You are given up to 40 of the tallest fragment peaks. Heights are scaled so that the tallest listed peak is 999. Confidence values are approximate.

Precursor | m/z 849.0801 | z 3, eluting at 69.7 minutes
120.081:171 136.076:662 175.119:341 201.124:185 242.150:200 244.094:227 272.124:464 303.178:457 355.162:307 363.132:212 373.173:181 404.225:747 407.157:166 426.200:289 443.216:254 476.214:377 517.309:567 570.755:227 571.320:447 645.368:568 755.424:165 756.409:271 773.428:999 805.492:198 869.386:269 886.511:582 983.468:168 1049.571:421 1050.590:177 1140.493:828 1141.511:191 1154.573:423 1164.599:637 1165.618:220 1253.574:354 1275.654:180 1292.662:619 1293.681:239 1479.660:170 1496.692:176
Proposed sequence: [Carbamyl]-DITATNHTNEIQDYLQQLTGAR
Match probability: 0.99
Mass error: -0.8 ppm
Intensity explained: 70%
Cleavages seen: 13 of 21
Source protein: Glutaredoxin-1 (GLRX, P35754)
Residues: 47-68
Protein's organism: Homo sapiens
Fragment ions:
m/z 773.428: y7+
m/z 1140.493: b10+
m/z 404.225: y4+
m/z 136.076: immonium Y
m/z 1164.599: y10+
m/z 1292.662: y11+
m/z 886.511: y8+
m/z 645.368: y6+
m/z 517.309: y5+
m/z 272.124: b2+
m/z 303.178: y3+
m/z 1049.571: y9+
m/z 1253.574: b11+
m/z 175.119: y1+
m/z 355.162: b3-H2O+
m/z 426.200: b4-H2O+
m/z 570.755: b10++
m/z 244.094: int(NE)
m/z 242.150: int(IQ)
m/z 373.173: b3+
m/z 407.157: int(QDY)
m/z 755.424: y7-H2O+

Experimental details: Organism: Homo sapiens. Recorded for this sample: clinical group: histologically normal; time: adult; material: monocytes; extract: basic reversed-phase peptide fractionation; method: basic reversed-phase fractionation, LTQ Orbitrap Elite; fraction: 19. Acquired with HCD fragmentation.